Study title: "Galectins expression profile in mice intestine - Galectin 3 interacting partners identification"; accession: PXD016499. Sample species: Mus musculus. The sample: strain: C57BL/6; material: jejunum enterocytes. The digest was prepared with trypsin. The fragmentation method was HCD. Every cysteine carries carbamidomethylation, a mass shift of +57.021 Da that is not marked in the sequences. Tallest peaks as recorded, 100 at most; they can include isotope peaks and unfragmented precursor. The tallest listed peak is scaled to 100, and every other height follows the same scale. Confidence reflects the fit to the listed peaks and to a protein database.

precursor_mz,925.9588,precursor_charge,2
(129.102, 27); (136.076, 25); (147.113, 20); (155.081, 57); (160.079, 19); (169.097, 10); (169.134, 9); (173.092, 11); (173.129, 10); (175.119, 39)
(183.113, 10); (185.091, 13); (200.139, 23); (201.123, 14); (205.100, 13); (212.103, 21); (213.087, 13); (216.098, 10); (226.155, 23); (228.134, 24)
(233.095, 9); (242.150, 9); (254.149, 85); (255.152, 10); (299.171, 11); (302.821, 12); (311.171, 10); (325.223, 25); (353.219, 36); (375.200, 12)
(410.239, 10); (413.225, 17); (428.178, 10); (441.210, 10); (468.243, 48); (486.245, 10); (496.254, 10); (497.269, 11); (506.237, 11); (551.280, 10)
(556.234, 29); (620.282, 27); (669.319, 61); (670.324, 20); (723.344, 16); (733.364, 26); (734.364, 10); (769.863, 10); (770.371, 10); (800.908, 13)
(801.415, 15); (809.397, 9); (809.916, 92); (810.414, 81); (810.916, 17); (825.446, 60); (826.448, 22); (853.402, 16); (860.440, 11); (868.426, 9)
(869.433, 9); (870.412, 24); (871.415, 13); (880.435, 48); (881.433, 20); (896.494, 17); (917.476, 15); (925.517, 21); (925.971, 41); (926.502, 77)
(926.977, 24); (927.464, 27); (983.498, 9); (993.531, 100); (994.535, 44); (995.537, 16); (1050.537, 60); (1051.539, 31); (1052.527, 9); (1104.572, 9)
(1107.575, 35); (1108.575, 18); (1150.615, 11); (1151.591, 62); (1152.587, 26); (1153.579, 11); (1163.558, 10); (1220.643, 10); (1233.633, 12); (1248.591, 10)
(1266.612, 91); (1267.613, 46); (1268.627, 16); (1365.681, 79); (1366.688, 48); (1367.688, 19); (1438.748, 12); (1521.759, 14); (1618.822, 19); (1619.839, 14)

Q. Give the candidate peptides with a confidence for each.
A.
1. MTPGVVDTGLFINMAER | 99%

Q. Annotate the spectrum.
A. {"809.916": "y_15 2+", "1266.612": "y_11", "254.149": "int. PGV", "810.414": "y_15 2+ 13C", "1365.681": "y_12", "1151.591": "y_10", "1050.537": "y_9", "880.435": "y_7", "1366.688": "y_12 13C", "468.243": "int. PGVVD", "1267.613": "y_11 13C", "175.119": "y_1", "353.219": "int. PGVV", "1051.539": "y_9 13C", "620.282": "y_5", "733.364": "y_6", "1152.587": "y_10 13C", "881.433": "y_7 13C", "1367.688": "y_12 13C2", "1618.822": "y_15", "810.916": "y_15 2+ 13C2", "1268.627": "y_11 13C2", "801.415": "y_15-H2O 2+ 13C", "1521.759": "y_14", "205.100": "a_2", "800.908": "y_15-H2O 2+", "375.200": "y_3", "506.237": "y_4", "860.440": "y_16 2+", "734.364": "y_6 13C", "1248.591": "y_11-H2O", "255.152": "int. PGV 13C", "233.095": "b_2"}

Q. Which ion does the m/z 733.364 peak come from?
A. m/z 733.364 corresponds to y_6, i.e. the last 6 residues (INMAER), charge 1+.

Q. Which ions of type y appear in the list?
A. y1, y3, y4, y5, y6, y7, y9, y10, y11, y12, y14, y15 and y16.